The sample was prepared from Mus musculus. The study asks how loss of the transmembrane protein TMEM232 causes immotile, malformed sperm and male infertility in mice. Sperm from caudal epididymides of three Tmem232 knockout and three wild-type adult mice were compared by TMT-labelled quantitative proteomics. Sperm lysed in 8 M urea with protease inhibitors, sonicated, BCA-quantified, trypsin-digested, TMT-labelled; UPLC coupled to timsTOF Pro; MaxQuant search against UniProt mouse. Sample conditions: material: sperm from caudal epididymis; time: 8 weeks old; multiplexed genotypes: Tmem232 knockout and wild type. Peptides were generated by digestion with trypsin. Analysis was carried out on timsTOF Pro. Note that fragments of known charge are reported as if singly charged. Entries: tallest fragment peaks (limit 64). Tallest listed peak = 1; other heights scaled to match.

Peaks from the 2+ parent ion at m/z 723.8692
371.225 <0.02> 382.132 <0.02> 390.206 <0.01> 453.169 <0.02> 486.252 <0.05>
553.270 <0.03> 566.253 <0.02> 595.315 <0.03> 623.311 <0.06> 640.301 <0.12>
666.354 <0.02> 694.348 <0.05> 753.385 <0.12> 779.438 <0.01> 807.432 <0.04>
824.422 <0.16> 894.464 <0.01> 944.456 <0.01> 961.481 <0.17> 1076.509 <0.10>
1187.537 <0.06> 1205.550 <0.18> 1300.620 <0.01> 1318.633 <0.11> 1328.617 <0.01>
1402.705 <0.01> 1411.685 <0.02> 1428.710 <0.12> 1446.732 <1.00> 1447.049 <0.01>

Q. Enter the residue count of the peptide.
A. It has 12 residues.

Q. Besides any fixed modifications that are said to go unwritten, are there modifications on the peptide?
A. Nope.

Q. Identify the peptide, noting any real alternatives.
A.
1. KIEDHAISYTNR (prob. 99%)

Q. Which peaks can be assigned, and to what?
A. 371.225 b3; 382.132 int(EDH); 390.206 y3; 453.169 int(EDHA); 486.252 b4; 553.270 y4; 595.315 a5; 623.311 b5; 640.301 y5; 666.354 a6; 694.348 b6; 753.385 y6; 779.438 a7; 807.432 b7; 824.422 y7; 894.464 b8; 944.456 y8-NH3; 961.481 y8; 1076.509 y9; 1187.537 y10-H2O; 1205.550 y10; 1300.620 y11-H2O; 1318.633 y11; 1446.732 p